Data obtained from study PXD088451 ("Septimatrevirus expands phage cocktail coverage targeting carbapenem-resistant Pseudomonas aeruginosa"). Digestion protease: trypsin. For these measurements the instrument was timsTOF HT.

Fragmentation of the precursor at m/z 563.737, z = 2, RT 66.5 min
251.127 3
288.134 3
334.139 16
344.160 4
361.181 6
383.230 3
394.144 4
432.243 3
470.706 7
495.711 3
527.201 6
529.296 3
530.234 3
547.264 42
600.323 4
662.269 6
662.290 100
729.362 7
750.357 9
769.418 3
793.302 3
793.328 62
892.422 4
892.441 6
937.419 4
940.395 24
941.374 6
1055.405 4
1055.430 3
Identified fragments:
361.181 → y3 +ADR
547.264 → y4 +W
662.290 → y5 +D
793.328 → y6 +M
940.395 → y7 +F
470.706 → y7++
1055.430 → y8 +D
334.139 → b3 +ADF
344.160 → y3-NH3
530.234 → y4-NH3
394.144 → internal DFM
First choice: ADFMDWADR
Posterior probability: 0.99
Mods: none; Elemental formula: C49H67N13O16S; Theoretical neutral mass: 1125.4549 Da; Intensity explained: 77%